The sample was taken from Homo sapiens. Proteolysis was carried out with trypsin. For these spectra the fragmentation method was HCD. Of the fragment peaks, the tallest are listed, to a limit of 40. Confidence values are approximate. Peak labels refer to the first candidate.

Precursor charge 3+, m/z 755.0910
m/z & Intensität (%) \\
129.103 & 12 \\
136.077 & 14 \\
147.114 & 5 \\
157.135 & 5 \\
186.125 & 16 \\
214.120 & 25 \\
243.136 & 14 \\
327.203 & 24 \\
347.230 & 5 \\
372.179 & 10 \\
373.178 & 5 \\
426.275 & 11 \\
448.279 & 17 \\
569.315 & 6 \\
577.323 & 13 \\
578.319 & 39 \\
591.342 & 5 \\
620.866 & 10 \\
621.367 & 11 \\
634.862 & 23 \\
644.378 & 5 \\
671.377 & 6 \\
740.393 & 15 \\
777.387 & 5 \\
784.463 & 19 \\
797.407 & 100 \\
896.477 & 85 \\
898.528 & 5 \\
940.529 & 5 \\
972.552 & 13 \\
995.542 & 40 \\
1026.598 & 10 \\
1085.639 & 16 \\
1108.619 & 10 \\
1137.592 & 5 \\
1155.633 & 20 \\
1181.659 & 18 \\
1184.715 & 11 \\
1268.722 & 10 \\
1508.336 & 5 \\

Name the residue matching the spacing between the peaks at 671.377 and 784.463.
The residue matching the gap of 113.086 is leucine or isoleucine (L/I), residue mass 113.084.

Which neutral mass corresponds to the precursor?
The neutral mass is 2262.251 Da, from (m/z − 1.00728) × 3.

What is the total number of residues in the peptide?
20 residues long.

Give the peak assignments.
129.103 (y1-H2O) | 136.077 (immonium Y) | 147.114 (y1) | 243.136 (int(IE)) | 347.230 (y3) | 372.179 (int(IEE)) | 373.178 (b3) | 448.279 (y4) | 569.315 (b10-H2O(2+)) | 577.323 (y5) | 578.319 (b10(2+)) | 634.862 (b11(2+)) | 671.377 (b6) | 740.393 (y6) | 784.463 (b7) | 797.407 (y7) | 896.477 (y8) | 995.542 (y9) | 1026.598 (b9) | 1108.619 (y10) | 1155.633 (b10) | 1268.722 (b11)

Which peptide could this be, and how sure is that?
#1 DKEKVAIIEELVVGYETSLK (0.99)